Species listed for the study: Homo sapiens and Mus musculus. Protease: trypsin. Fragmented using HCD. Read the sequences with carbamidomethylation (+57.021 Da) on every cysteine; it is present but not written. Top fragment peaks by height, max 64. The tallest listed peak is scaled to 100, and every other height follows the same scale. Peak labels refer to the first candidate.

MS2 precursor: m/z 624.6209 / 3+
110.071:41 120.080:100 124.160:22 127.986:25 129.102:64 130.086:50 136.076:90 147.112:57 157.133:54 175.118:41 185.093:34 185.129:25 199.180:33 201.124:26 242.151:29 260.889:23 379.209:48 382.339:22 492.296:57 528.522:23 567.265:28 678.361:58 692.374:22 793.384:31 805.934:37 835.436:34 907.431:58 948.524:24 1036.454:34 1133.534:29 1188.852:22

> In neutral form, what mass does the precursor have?
With 1.00728 as the proton mass, (m/z − 1.00728) × 3 = 1870.841 Da.

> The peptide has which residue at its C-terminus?
Arginine, symbol R.

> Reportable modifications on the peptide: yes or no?
No, there is none to report.

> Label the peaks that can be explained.
120.080 (imm(F)); 136.076 (imm(Y)); 157.133 (a2+); 175.118 (y1+); 185.129 (b2+); 379.209 (y3+); 492.296 (y4+); 567.265 (y10++); 678.361 (y6+); 793.384 (y7+); 907.431 (y8+); 1036.454 (y9+); 1133.534 (y10+)

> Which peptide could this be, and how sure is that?
ALYDFEPENDGELGFR
ID confidence: very strong

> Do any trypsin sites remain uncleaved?
Missed cleavages: none.

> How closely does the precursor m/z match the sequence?
Calculated m/z 624.6197 implies an error of +1.9 ppm.